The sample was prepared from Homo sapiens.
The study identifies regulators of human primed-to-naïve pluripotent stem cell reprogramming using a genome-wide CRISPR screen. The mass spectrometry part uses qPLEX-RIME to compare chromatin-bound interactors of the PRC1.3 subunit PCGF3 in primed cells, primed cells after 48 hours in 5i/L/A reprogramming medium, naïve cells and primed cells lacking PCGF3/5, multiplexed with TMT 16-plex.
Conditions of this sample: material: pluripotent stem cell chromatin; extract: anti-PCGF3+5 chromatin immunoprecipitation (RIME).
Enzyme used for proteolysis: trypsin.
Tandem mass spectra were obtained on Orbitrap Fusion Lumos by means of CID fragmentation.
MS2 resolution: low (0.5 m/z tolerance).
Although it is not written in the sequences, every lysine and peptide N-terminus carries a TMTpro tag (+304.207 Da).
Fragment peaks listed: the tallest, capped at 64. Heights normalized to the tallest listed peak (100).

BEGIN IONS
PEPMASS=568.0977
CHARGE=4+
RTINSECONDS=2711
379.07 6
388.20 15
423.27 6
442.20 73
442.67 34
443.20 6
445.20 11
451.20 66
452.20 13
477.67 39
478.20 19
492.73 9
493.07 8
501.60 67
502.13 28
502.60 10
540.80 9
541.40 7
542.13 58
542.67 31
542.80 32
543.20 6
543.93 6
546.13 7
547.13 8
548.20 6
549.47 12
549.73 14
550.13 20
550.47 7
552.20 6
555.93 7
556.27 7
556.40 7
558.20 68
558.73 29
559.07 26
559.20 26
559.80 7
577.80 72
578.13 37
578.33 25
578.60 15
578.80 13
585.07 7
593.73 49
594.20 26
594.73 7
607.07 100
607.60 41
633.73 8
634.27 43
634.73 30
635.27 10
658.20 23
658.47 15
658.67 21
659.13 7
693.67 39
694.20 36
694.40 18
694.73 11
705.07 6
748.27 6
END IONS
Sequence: PSQSANLLAEAKK
Estimated confidence: almost certain
Competing matches: none found
Mods: only the fixed ones | Chemical formula: C82[13C]21H176N20[15N]6O29 | Precursor error: -0.3 ppm | Bonds covered: 7 of 12 | From protein: Immunoglobulin G-binding protein A (spa, P38507) | Peptide ends: one end was not made by the enzyme
Peak assignments: {"558.20": "b8^2", "451.20": "y1", "593.73": "b9^2", "634.27": "y6^2", "694.20": "b11^2", "658.67": "b10^2", "452.20": "y1+i", "445.20": "b6^2"}